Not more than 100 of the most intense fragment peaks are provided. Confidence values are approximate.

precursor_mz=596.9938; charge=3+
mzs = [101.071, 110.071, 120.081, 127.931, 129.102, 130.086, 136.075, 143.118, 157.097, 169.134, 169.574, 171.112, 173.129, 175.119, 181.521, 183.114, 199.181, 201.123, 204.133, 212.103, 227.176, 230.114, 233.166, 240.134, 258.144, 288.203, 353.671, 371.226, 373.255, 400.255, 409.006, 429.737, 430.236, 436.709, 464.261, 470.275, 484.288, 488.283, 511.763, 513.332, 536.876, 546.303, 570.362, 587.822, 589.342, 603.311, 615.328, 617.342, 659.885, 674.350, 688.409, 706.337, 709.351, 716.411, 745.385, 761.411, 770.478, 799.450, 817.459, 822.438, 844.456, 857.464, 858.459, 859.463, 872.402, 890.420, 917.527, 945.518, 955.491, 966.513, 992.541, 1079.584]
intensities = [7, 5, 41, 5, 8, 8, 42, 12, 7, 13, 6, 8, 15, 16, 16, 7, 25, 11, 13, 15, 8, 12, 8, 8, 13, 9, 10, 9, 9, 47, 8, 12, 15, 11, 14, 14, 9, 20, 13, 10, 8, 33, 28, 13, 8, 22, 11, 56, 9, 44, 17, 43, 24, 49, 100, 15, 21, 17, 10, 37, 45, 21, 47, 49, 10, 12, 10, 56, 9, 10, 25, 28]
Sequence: RLEAFVTQVAADDVVR
ID confidence: 0.99
PTMs: none; Elemental formula: C78H129N23O25; Theoretical neutral mass: 1787.9530 Da; Error: +3.7 ppm; Explained intensity: 38%; Source protein: Myosin G (TGME49_314780, A0A125YV37); Residues: 2025-2040; Observed mass: 1787.960 Da
Peak assignments: 101.07 = Q immonium, 120.08 = F immonium, 175.12 = y1, 373.26 = y3, 464.26 = b8-H2O^2, 470.28 = b4, 488.28 = y4, 603.31 = y5, 617.34 = b5, 674.35 = y6, 716.41 = b6, 745.39 = y7, 799.45 = b7-H2O, 817.46 = b7, 844.46 = y8, 917.53 = a8, 945.52 = b8, 955.49 = y9-NH3
Probable co-eluting peptide: ISGLIYEEIR (2+, m/z 596.83): 201.12 = b2, 258.14 = b3, 288.20 = y2, 709.35 = y5, 822.44 = y6, 992.54 = y8

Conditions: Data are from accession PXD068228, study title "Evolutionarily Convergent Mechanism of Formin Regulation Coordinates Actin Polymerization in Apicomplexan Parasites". Sample source (organism): Toxoplasma gondii ME49. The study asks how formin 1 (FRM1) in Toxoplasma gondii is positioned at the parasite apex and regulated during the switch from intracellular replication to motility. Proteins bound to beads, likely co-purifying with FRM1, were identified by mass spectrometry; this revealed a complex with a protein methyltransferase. Conditions of this sample: strain: ME49; extract: in-gel tryptic digest. The digestion used trypsin. Data acquired on Orbitrap Eclipse.